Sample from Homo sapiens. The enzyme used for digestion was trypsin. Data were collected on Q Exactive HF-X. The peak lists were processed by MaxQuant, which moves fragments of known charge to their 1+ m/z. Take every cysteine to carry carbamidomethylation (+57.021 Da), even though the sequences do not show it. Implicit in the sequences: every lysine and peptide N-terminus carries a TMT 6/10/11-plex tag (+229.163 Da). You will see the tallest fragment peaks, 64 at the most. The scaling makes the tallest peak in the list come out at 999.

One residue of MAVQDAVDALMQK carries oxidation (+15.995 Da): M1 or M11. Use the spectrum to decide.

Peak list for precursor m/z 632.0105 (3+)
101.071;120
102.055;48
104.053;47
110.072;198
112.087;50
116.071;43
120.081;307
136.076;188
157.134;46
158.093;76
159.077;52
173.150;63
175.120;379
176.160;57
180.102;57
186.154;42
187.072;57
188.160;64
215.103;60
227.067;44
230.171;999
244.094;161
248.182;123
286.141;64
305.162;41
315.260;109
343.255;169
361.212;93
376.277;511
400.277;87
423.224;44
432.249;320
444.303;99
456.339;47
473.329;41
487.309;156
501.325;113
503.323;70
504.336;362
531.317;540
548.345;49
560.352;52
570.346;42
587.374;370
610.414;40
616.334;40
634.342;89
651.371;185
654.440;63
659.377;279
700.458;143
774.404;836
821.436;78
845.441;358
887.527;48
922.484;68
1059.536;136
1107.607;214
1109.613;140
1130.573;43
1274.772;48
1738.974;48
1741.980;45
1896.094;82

Answer: M11 (MAVQDAVDALM[Oxidation]QK). The modification must be on M11, not on M1, to fit b3 at 531.317, b5 at 774.404 and b6 at 845.441.

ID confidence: firm
Interpreted peaks: {"y1": 376.277, "y2": 504.336, "y3": 651.371, "b1": 361.212, "b2": 432.249, "b3": 531.317, "b4": 659.377, "b5": 774.404, "b6": 845.441, "b8": 1059.536, "b9": 1130.573, "y2-NH3": 487.309, "y3-CH4SO": 587.374, "y3-NH3": 634.342, "y4-CH4SO": 700.458, "a3": 503.323, "internal DA-CO": 159.077, "internal DA": 187.072, "internal VD": 215.103, "internal QD": 244.094, "internal DAV": 286.141, "Q immonium": 101.071, "M immonium": 104.053, "whole tag": 230.171}